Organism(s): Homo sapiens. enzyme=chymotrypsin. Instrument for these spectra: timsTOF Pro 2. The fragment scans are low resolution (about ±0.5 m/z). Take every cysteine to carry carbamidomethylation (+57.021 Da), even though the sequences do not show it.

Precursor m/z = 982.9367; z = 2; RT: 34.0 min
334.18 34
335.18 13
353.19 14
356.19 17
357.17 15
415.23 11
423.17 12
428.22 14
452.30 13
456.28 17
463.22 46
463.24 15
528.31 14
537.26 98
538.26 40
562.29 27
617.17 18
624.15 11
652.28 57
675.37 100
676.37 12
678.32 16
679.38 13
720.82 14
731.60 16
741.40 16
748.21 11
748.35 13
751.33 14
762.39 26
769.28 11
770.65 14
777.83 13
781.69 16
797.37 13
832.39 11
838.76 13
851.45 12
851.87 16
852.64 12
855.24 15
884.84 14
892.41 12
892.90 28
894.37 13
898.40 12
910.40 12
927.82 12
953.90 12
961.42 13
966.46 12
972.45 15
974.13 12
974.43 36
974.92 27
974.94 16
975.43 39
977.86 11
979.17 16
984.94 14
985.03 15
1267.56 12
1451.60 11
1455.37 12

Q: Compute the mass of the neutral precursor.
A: Take the m/z, subtract 1.00728, multiply what remains by 2, and you get 1963.859 Da.

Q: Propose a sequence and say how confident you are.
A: FWEVISDEHGIDPSGNY (0.99)

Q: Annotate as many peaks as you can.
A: 353.19: y3; 537.26: y5; 652.28: y6; 334.18: b2; 463.22: b3; 562.29: b4; 675.37: b5; 762.39: b6; 423.17: y4-NH3; 748.35: y7-NH3; 974.43: precursor-H2O++; 538.26: y5 iso1; 676.37: b5 iso1

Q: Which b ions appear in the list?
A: b2, b3, b4, b5 and b6.